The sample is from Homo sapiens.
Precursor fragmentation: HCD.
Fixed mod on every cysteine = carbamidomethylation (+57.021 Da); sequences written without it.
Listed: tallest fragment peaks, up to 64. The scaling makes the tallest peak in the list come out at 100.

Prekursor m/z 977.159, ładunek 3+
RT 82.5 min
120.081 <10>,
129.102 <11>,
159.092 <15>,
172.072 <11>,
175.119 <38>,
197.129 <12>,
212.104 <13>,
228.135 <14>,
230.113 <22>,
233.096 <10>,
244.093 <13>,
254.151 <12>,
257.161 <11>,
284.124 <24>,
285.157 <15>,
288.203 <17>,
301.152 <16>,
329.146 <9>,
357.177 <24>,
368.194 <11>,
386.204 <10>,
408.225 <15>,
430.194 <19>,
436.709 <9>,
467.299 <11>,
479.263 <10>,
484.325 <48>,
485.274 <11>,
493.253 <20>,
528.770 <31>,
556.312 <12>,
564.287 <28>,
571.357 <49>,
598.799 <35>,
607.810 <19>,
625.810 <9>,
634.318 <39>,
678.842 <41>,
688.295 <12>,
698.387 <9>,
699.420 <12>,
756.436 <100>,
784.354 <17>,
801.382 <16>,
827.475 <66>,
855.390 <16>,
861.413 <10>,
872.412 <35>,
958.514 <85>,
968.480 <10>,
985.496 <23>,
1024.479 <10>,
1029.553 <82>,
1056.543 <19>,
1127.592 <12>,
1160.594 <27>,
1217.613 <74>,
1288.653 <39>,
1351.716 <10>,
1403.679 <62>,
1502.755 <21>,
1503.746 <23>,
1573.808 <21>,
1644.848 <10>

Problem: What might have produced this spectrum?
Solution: NSVQ[Deamidated]SGNLALAASAAAVDAGMAMAGQSPVLR, 90%; alternatively NSVQSGN[Deamidated]LALAASAAAVDAGMAMAGQSPVLR, 5%
The peaks do not settle the modification site.

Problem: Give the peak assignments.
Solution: 175.119 = y1, 288.203 = y2, 484.325 = y4, 571.357 = y5, 699.420 = y6, 756.436 = y7, 827.475 = y8, 958.514 = y9, 1029.553 = y10, 1160.594 = y11, 1217.613 = y12, 1288.653 = y13, 1403.679 = y14, 1502.755 = y15, 301.152 = b3, 430.194 = b4, 688.295 = b7, 801.382 = b8, 872.412 = b9, 985.496 = b10, 1056.543 = b11, 467.299 = y4-17, 284.124 = b3-17, 784.354 = b8-17, 855.390 = b9-17, 172.072 = GN internal, 197.129 = PV internal, 212.104 = AAS-18 internal, 228.135 = NL internal, 230.113 = AAS internal, 244.093 = DAG internal, 285.157 = GNL internal, 357.177 = AAVD internal, 1503.746 = y15 M+1

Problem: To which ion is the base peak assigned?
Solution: The ion observed at m/z 756.436 is y7. It represents the last 7 residues (GQSPVLR), charge 1+.